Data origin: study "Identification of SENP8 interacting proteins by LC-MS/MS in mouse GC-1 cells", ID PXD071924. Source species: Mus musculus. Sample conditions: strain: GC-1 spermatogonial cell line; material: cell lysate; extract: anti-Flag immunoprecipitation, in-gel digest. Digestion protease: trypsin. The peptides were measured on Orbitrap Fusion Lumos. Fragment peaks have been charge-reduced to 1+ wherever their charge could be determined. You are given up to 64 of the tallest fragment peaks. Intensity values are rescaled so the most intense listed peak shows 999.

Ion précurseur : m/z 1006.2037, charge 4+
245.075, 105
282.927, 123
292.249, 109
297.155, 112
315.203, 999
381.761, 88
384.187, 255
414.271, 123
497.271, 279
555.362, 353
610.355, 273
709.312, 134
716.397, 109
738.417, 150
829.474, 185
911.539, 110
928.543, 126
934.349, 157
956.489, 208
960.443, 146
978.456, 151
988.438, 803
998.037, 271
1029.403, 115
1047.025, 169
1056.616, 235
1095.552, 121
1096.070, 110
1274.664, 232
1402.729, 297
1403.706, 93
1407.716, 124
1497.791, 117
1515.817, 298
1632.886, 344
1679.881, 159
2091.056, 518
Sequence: MPGEVQEEEWDEEDEVEEEAPKPDHFIQDPAVLR (60%)
Peak identities:
245.075, 105 none
282.927, 123 none
292.249, 109 none
297.155, 112 none
315.203, 999 none
381.761, 88 none
384.187, 255 none
414.271, 123 none
497.271, 279 none
555.362, 353 y5
610.355, 273 none
709.312, 134 none
716.397, 109 none
738.417, 150 none
829.474, 185 none
911.539, 110 y8
928.543, 126 none
934.349, 157 none
956.489, 208 none
960.443, 146 none
978.456, 151 none
988.438, 803 none
998.037, 271 none
1029.403, 115 b9
1047.025, 169 none
1056.616, 235 none
1095.552, 121 y19++
1096.070, 110 none
1274.664, 232 none
1402.729, 297 none
1403.706, 93 none
1407.716, 124 y12
1497.791, 117 none
1515.817, 298 none
1632.886, 344 y14
1679.881, 159 none
2091.056, 518 y18